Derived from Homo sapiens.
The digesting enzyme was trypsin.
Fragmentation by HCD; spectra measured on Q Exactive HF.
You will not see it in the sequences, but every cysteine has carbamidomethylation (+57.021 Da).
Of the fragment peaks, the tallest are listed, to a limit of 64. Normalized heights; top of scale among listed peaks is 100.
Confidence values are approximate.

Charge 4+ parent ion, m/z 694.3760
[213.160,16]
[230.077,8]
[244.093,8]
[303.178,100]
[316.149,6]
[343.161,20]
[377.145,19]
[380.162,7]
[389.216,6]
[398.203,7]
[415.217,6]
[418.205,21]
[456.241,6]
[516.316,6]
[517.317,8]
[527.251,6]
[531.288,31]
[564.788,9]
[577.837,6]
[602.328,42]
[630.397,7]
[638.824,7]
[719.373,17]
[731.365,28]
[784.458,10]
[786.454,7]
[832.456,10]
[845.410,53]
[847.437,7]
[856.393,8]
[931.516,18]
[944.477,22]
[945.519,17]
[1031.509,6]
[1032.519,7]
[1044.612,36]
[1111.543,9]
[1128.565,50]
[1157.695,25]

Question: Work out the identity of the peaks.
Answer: 213.160 b2; 230.077 internal ND; 244.093 internal NE; 303.178 y2; 316.149 internal SDL; 343.161 internal LND; 377.145 internal NDF; 389.216 internal QFL; 398.203 internal PSVN; 415.217 b4; 418.205 y3; 517.317 internal LKQF; 531.288 y4; 564.788 y10^2; 602.328 y5; 731.365 y6; 784.458 b7; 845.410 y7; 931.516 b8; 944.477 y8; 1031.509 y9; 1032.519 y9 iso1; 1044.612 b9; 1111.543 y10-NH3; 1128.565 y10; 1157.695 b10

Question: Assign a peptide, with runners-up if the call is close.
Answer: LVSDLKQFLILNDFPSVNEAIDQR
Chance of being right: 99%

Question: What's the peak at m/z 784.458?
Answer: The peak at m/z 784.458 comes from b7, that is, the first 7 residues (LVSDLKQ), charge 1+.

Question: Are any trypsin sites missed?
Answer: The peptide has 1, after K6.

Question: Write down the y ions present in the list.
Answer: y2, y3, y4, y5, y6, y7, y8, y9 and y10.

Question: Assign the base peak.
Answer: What appears at m/z 303.178 is y2, namely the last 2 residues (QR), charge 1+.